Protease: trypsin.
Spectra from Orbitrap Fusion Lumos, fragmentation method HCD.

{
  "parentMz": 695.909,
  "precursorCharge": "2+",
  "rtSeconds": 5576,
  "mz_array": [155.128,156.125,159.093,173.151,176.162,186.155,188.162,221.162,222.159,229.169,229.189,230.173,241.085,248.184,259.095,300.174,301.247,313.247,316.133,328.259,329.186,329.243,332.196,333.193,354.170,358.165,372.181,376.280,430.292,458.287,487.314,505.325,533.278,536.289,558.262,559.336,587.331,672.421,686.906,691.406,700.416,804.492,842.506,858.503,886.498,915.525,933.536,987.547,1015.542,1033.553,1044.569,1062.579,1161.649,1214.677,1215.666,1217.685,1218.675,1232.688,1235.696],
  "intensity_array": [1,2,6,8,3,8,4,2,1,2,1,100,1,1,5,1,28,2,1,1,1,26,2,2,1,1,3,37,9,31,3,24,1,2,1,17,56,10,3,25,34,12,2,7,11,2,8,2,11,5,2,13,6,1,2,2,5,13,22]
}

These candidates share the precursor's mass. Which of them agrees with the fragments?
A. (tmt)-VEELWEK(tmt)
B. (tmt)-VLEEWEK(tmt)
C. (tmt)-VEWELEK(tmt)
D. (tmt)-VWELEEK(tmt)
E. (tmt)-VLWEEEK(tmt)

Answer: A
Matches (b and y ions) = 12 for A, 8 for B, 8 for C, 6 for D and 6 for E.

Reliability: 0.99
Explained peaks: 230.173 cleaved tag; 587.331 b3; 376.280 y1; 700.416 b4; 458.287 b2; 301.247 a1; 329.243 b1; 691.406 y3; 505.325 y2; 559.336 a3; 1062.579 y6; 804.492 y4; 1015.542 b6; 886.498 b5; 672.421 a4; 430.292 a2; 933.536 y5; 858.503 a5; 159.093 imm W; 259.095 int EE; 686.906 prec-H2O^2; 487.314 y2-H2O; 372.181 int EEL; 1044.569 y6-H2O; 987.547 a6; 915.525 y5-H2O; 300.174 int LW; 241.085 int EE-H2O; 354.170 int EEL-H2O; 316.133 int WE; 558.262 int EELW